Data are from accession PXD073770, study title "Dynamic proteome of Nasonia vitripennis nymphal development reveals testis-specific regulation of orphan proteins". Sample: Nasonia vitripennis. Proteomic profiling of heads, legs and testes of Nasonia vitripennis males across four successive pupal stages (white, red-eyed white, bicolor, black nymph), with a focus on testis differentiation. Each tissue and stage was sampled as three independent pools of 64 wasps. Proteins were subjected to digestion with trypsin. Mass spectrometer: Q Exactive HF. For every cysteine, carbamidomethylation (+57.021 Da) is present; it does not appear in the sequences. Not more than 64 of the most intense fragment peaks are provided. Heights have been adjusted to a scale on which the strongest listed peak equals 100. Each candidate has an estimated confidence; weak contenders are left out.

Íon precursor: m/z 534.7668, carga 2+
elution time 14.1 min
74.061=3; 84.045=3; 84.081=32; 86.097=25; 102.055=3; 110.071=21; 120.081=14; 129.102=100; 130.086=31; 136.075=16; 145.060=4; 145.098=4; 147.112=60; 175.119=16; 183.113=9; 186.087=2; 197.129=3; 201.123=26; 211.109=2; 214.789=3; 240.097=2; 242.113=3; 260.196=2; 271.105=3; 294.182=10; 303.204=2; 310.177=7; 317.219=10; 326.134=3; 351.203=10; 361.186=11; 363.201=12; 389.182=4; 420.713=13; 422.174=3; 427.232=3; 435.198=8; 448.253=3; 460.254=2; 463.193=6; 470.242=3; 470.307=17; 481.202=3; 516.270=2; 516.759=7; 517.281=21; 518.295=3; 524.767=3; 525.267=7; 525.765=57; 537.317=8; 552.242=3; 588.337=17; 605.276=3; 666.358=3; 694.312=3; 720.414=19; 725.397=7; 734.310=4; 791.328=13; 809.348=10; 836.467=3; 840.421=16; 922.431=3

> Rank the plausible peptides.
EVDHAAEGIK
Confidence in the match: 90%

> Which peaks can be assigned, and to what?
84.045 immonium E-H2O, 84.081 immonium K-NH3, 86.097 immonium L/I, 102.055 a1, 110.071 immonium H, 129.102 y1-H2O, 130.086 y1-NH3, 147.112 y1, 201.123 a2, 211.109 b2-H2O, 260.196 y2, 317.219 y3, 326.134 b3-H2O, 363.201 y7^2+, 420.713 y8^2+, 463.193 b4-H2O, 470.242 y9^2+, 481.202 b4, 525.765 precursor-H2O^2+, 552.242 b5, 588.337 y6, 605.276 b6-H2O, 725.397 y7, 734.310 b7-H2O, 791.328 b8-H2O, 809.348 b8, 840.421 y8, 922.431 b9

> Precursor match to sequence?
The calculated m/z comes out at 534.7696, for an error of -5.3 ppm.

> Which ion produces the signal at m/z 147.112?
The peak at m/z 147.112 belongs to y1, i.e. the last residue (K), charge 1+.